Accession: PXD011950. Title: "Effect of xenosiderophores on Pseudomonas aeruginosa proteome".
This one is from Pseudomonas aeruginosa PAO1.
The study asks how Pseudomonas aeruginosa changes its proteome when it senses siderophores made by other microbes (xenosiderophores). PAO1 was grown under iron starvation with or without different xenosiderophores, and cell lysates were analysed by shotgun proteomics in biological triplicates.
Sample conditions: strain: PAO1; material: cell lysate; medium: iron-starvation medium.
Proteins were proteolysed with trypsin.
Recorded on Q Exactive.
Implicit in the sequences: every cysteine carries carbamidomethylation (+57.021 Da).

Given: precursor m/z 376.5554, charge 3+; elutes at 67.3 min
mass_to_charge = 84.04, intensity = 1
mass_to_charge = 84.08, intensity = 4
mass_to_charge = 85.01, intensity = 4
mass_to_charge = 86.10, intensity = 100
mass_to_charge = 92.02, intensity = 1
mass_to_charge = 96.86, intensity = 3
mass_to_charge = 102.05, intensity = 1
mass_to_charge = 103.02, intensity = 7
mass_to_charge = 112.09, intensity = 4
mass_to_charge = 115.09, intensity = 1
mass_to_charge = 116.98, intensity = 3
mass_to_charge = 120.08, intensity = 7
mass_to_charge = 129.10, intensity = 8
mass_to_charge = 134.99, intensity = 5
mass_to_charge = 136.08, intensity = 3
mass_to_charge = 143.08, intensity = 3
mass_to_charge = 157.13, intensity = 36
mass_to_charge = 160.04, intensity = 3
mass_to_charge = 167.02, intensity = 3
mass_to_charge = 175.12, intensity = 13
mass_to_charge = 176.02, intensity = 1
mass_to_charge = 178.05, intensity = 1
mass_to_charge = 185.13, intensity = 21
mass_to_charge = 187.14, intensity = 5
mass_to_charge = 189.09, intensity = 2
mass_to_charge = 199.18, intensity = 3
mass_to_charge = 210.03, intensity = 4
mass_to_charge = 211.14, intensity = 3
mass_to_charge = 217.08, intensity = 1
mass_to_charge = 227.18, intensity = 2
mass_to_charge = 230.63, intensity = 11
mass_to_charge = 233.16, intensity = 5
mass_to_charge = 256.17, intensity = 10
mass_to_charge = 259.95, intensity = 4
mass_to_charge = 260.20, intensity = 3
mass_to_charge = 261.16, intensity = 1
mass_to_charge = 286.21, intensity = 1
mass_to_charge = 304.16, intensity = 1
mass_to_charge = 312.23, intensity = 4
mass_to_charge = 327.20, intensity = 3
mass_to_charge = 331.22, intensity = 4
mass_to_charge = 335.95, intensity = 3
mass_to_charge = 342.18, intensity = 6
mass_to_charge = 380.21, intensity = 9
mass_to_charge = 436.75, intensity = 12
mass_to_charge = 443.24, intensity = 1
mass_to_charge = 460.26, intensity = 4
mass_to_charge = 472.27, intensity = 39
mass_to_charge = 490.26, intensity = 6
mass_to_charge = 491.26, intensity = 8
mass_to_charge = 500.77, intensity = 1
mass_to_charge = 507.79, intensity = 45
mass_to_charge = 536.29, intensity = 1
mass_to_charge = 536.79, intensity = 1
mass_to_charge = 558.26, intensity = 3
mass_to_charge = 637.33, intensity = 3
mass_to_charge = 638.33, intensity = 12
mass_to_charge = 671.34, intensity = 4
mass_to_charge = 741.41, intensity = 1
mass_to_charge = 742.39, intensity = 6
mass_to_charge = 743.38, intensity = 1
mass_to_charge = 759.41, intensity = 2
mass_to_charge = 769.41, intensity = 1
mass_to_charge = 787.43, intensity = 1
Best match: LAALALDERR
Estimated probability: 99%
Formula: C48H86N16O15
Theoretical neutral mass: 1126.6459 Da
Cleavages seen: 7 of 9
Protein match: AMB antimetabolite synthetase AmbE (ambE, Q9I1H3)
Species: Pseudomonas aeruginosa
Measured neutral mass: 1126.644 Da
Residues whose order the peaks leave open: A5-D7
Peak annotations:
immonium L/I 86.10
y9++ 507.79
y8++ 472.27
a2 157.13
b2 185.13
y1 175.12
y7++ 436.75
y3++ 230.63
b3 256.17
y6++ 380.21
y6-NH3 742.39
y2 331.22
y3 460.26
y5-NH3 671.34
immonium R-NH3 112.09
y4-NH3 558.26
internal AALA 327.20
internal AA 143.08
y6 759.41
immonium E-H2O 84.04
internal AA-CO 115.09
y6-H2O 741.41
y3-NH3 443.24
immonium E 102.05